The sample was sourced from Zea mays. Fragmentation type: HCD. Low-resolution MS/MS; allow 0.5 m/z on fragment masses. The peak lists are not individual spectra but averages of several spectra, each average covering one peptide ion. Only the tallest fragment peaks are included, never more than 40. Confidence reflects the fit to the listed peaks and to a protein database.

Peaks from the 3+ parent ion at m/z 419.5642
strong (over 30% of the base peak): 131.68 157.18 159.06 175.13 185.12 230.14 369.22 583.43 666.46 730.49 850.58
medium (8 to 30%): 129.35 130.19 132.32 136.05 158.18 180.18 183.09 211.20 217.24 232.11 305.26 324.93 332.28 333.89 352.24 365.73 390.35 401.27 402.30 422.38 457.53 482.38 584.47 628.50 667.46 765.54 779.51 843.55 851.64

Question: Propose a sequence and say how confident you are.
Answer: SAALAIM[Oxidation]TLHGR (0.99)

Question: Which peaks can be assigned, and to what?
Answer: 157.18 (y1-H2O) | 159.06 (b2) | 175.13 (y1) | 185.12 (y3^2+) | 230.14 (b3) | 232.11 (y2) | 352.24 (y3-NH3) | 365.73 (y6^2+) | 369.22 (y3) | 422.38 (y7^2+) | 482.38 (y4) | 583.43 (y5) | 584.47 (y5 iso1) | 730.49 (y6) | 843.55 (y7)